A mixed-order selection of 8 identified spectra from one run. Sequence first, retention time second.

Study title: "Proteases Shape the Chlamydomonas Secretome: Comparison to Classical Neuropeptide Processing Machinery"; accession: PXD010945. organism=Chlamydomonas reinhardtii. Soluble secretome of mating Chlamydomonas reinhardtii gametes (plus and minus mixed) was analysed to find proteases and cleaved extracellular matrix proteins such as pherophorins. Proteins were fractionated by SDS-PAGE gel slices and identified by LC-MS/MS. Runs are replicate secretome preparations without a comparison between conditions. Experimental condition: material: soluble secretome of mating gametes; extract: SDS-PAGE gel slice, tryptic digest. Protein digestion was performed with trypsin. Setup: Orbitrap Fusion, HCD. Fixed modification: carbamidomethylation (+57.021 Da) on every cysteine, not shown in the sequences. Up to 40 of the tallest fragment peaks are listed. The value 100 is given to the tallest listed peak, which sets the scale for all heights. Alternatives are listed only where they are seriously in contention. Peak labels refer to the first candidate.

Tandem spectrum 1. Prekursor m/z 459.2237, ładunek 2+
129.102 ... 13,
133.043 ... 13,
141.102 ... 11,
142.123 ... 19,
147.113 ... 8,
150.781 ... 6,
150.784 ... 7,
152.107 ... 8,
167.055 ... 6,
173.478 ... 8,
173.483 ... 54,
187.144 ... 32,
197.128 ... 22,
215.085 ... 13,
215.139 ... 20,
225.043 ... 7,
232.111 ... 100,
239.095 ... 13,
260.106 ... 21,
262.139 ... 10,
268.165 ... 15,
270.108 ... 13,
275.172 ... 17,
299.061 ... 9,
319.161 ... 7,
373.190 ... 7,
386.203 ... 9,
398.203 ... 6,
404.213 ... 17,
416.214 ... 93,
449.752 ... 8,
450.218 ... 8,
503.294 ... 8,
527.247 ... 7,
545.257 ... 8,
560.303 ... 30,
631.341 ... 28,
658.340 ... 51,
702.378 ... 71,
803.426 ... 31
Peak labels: 147.113 = y1, 262.139 = y2, 319.161 = y3, 416.214 = y4, 545.257 = y5, 658.340 = y6, 260.106 = b2, 373.190 = b3, 129.102 = y1-18, 398.203 = y4-18, 527.247 = y5-18, 133.043 = a1, 232.111 = a2, 450.218 = p-18^2, 270.108 = int. PGD
Match: CVLEPGDK, 99%
Probable co-eluting peptide: LTAAGVEGAK/2 at m/z 458.76, with 215.139 = b2, 275.172 = y3, 404.213 = y4, 560.303 = y6, 631.341 = y7, 702.378 = y8, 803.426 = y9
RT (min): 31.9

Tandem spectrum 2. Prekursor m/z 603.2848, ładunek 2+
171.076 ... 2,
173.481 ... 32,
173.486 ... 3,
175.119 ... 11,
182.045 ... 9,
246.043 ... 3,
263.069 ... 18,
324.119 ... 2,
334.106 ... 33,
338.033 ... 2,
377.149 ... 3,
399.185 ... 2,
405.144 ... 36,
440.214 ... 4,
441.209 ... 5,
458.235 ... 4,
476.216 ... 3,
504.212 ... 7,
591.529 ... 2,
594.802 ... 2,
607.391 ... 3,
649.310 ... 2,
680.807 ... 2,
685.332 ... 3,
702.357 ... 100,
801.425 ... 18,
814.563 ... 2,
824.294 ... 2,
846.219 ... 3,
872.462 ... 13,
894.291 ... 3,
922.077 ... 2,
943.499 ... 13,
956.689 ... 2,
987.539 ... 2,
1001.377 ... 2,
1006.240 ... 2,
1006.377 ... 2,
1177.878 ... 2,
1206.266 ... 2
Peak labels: 175.119 = y1, 458.235 = y4, 702.357 = y6, 801.425 = y7, 872.462 = y8, 943.499 = y9, 263.069 = b2, 334.106 = b3, 405.144 = b4, 504.212 = b5, 441.209 = y4-17, 685.332 = y6-17, 440.214 = b5-64, 377.149 = a4, 476.216 = a5
Match: DM(ox)AAVPFPADR, 99%
RT (min): 60.9

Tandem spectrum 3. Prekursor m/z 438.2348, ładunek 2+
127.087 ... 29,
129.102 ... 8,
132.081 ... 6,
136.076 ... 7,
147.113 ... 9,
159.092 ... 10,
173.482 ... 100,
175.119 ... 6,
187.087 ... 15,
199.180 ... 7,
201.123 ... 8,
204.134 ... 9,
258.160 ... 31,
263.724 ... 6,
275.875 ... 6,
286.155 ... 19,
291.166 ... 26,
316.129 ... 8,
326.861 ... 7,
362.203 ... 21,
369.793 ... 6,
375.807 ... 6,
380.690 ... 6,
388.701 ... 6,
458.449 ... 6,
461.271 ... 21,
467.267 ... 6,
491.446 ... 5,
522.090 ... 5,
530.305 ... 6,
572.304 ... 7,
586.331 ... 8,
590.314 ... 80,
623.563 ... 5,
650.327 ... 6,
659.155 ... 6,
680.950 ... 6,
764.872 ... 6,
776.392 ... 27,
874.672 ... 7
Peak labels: 147.113 = y1, 204.134 = y2, 291.166 = y3, 362.203 = y4, 461.271 = y5, 590.314 = y6, 776.392 = y7, 388.701 = y7^2, 286.155 = b2, 129.102 = y1-18, 572.304 = y6-18, 258.160 = a2, 316.129 = int. WE, 159.092 = imm(W)
Match: VWEVASGK, 99%
RT (min): 43.8

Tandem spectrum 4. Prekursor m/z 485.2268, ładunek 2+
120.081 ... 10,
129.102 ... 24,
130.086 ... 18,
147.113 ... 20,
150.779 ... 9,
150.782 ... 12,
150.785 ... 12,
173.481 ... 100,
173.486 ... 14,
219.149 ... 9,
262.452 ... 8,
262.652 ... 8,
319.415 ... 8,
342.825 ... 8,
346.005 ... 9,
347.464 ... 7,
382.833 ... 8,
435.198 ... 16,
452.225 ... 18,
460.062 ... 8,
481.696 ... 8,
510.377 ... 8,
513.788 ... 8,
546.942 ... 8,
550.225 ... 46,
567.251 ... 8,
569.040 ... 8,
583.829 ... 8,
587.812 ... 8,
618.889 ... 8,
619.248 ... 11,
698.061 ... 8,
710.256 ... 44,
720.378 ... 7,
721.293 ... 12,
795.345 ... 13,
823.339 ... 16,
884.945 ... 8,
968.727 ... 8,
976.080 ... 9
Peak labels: 147.113 = y1, 435.198 = b3, 550.225 = b4, 710.256 = b5, 823.339 = b6, 129.102 = y1-18, 130.086 = y1-17, 795.345 = a6
Match: RYDDCLK, 95%
RT (min): 23.5

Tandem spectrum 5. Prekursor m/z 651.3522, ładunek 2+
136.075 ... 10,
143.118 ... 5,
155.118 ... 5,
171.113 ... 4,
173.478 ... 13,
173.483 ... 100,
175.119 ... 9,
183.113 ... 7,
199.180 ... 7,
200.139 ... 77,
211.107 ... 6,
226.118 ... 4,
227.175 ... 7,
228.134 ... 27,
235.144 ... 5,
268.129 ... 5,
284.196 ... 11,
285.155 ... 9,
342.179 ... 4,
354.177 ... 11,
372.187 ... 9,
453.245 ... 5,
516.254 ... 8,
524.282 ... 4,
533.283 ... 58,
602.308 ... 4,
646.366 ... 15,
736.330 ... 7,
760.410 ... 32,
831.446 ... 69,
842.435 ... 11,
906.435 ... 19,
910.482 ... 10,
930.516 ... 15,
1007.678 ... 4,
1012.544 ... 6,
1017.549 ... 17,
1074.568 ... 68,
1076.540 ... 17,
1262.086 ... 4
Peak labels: 175.119 = y1, 533.283 = y4, 646.366 = y5, 760.410 = y6, 831.446 = y7, 930.516 = y8, 1017.549 = y9, 1074.568 = y10, 228.134 = b2, 285.155 = b3, 372.187 = b4, 516.254 = y4-17, 211.107 = b2-17, 268.129 = b3-17, 354.177 = b4-18, 453.245 = b5-18, 524.282 = b6-18, 200.139 = a2, 143.118 = int. LG-28, 171.113 = int. LG
Match: NLGSVANLPNFR, 99%
RT (min): 86.9

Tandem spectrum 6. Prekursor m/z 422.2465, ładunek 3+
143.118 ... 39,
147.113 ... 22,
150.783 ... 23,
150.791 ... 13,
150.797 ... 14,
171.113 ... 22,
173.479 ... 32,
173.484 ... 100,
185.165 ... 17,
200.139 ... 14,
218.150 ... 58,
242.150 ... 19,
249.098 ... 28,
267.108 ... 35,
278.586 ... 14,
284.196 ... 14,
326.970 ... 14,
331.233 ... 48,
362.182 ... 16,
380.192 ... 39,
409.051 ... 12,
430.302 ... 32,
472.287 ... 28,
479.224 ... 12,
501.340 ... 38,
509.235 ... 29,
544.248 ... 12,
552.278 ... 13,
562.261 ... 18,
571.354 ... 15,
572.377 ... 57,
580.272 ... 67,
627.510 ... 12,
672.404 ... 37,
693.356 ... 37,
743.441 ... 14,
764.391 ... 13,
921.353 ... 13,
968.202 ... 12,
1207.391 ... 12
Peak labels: 147.113 = y1, 218.150 = y2, 331.233 = y3, 430.302 = y4, 501.340 = y5, 572.377 = y6, 267.108 = b2, 380.192 = b3, 509.235 = b4, 580.272 = b5, 693.356 = b6, 764.391 = b7, 200.139 = y2-18, 249.098 = b2-18, 362.182 = b3-18, 562.261 = b5-18, 552.278 = a5, 143.118 = int. AV-28, 171.113 = int. AV, 242.150 = int. AAV, 284.196 = int. AVI
Match: EHLEALAAVIAK, 99%
RT (min): 81.1

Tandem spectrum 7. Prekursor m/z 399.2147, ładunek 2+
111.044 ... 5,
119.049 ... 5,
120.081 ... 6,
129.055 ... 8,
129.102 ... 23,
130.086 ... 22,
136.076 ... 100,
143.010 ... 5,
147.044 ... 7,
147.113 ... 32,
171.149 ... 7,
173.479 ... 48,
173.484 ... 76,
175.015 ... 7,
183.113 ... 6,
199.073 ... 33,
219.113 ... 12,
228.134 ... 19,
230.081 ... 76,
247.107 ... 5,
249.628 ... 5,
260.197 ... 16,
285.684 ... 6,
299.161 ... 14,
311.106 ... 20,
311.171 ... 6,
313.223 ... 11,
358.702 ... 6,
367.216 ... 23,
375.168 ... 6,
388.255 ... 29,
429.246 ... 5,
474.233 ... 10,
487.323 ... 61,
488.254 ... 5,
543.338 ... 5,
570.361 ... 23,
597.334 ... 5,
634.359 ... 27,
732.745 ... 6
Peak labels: 147.113 = y1, 260.197 = y2, 388.255 = y4, 487.323 = y5, 634.359 = y6, 311.106 = b2, 129.102 = y1-18, 130.086 = y1-17, 313.223 = y3-18, 570.361 = y6-64, 247.107 = b2-64, 474.233 = b5-64, 367.216 = p-64^2, 228.134 = int. VGA, 375.168 = int. M(ox)VGA, 136.076 = imm(Y)
Match: YM(ox)VGALK, 99%
RT (min): 42.1

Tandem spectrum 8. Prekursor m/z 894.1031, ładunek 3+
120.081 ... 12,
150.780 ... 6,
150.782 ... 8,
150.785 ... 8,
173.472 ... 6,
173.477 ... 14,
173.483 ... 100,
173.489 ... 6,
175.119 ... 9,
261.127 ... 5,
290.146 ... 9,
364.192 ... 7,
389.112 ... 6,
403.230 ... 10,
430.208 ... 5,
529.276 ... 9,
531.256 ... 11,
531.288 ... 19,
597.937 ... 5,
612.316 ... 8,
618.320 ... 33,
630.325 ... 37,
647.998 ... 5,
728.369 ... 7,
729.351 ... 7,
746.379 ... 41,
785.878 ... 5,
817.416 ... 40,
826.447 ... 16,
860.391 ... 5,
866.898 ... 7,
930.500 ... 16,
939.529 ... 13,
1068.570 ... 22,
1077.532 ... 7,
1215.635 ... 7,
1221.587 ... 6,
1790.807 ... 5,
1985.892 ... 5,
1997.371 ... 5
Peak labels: 175.119 = y1, 290.146 = y2, 403.230 = y3, 531.288 = y5, 618.320 = y6, 746.379 = y7, 817.416 = y8, 930.500 = y9, 1077.532 = y10, 1221.587 = y12, 531.256 = b5, 630.325 = b6, 826.447 = b8, 939.529 = b9, 1068.570 = b10, 1215.635 = b11, 728.369 = y7-18, 729.351 = y7-17, 612.316 = b6-18, 261.127 = int. M(ox)L, 430.208 = int. PFGQ, 529.276 = int. PFGQV, 120.081 = imm(F)
Match: TPFGQVPVLEFEDGSM(ox)LAQSGAIDR, 99%
RT (min): 111.0